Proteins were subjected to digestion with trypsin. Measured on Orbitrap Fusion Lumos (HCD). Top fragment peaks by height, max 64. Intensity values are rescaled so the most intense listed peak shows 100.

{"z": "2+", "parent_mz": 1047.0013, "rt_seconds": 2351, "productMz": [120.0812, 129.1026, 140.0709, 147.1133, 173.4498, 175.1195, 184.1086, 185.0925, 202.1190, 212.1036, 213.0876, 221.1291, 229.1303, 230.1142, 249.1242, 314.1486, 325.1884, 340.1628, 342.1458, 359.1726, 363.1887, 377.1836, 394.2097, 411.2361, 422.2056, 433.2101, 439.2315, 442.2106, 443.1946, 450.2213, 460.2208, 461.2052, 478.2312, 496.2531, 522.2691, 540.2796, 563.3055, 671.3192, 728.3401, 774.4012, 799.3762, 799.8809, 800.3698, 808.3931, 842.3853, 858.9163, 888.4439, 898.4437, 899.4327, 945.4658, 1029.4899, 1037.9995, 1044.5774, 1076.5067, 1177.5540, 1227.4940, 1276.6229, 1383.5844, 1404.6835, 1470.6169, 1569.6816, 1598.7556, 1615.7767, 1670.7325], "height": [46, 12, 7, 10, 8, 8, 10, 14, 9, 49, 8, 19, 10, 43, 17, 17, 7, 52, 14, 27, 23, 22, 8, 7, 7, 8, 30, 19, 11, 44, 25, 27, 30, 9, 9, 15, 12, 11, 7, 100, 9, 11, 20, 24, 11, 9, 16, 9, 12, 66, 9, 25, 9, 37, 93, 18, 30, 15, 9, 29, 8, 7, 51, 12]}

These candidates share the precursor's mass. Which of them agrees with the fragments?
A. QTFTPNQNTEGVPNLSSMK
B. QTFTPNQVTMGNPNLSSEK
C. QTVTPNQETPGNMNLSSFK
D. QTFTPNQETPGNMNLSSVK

Answer B: QTFTPNQVTMGNPNLSSEK. b and y ions matched: 9 for A, 17 for B, 3 for C and 9 for D.

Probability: 99%
Peak assignments: 120.08 (F immonium) | 129.10 (y1-H2O) | 147.11 (y1) | 202.12 (a2) | 212.10 (b2-H2O) | 213.09 (b2-NH3) | 221.13 (internal TF-CO) | 230.11 (b2) | 249.12 (internal TF) | 325.19 (internal PNL) | 340.16 (internal PNQ) | 359.17 (b3-H2O) | 363.19 (y3) | 377.18 (b3) | 439.23 (internal PNQV) | 450.22 (y4) | 460.22 (b4-H2O) | 461.21 (b4-NH3) | 478.23 (b4) | 540.28 (internal PNQVT) | 563.31 (y5) | 671.32 (b6-H2O) | 774.40 (y7) | 799.38 (b7-H2O) | 799.88 (y15-NH3(2+)) | 808.39 (y15(2+)) | 858.92 (y16(2+)) | 888.44 (y8) | 898.44 (b8-H2O) | 899.43 (b8-NH3) | 945.47 (y9) | 1038.00 (precursor-H2O(2+)) | 1076.51 (y10) | 1177.55 (y11) | 1276.62 (y12) | 1404.68 (y13) | 1598.76 (y15-NH3) | 1615.78 (y15)